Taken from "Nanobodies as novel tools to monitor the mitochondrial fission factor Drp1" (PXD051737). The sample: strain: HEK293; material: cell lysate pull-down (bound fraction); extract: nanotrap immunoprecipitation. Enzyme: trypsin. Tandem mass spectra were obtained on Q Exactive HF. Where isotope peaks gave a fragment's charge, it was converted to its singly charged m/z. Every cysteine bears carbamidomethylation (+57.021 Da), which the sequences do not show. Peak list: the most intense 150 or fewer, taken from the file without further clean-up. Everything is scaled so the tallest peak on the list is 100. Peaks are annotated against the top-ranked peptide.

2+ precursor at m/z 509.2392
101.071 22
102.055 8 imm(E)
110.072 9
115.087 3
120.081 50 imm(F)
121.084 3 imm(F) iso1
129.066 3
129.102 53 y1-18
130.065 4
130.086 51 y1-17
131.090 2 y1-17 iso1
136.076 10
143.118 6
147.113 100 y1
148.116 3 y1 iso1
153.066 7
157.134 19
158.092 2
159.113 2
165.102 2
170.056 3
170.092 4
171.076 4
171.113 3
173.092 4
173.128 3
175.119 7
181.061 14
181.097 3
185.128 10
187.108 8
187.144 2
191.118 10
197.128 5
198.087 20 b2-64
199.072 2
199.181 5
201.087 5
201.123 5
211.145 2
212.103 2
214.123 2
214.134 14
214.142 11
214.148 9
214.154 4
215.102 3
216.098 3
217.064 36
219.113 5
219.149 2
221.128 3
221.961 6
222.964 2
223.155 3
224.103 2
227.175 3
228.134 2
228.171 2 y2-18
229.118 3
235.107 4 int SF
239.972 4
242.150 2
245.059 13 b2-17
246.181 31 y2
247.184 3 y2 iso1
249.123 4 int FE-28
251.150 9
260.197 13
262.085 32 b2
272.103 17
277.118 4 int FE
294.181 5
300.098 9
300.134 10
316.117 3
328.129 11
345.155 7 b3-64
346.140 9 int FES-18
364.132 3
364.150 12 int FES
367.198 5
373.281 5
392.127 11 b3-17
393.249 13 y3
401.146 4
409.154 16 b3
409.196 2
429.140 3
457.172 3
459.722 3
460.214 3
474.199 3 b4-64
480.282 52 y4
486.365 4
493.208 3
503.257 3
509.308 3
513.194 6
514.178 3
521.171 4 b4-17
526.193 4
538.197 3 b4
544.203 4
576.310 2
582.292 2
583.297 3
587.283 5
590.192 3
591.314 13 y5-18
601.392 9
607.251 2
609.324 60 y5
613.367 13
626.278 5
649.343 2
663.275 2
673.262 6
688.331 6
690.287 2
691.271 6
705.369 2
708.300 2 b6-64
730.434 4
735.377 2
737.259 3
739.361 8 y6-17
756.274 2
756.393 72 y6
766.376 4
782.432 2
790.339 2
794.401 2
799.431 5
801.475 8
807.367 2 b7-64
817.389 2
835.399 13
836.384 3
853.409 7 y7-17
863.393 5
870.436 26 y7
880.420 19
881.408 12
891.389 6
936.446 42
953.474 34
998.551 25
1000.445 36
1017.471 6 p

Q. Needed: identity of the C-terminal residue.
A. The residue is lysine (K).

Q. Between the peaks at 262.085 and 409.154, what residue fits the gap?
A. The separation is 147.069, consistent with phenylalanine (F) at residue mass 147.068.

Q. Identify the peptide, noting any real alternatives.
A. M[Oxidation]NFESFVK [confident, 99%]

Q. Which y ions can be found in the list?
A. y1, y2, y3, y4, y5, y6 and y7.

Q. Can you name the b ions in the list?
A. b2, b3 and b4.

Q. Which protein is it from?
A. DNA mismatch repair protein Msh2 (MSH2, P43246), residues 83 to 90.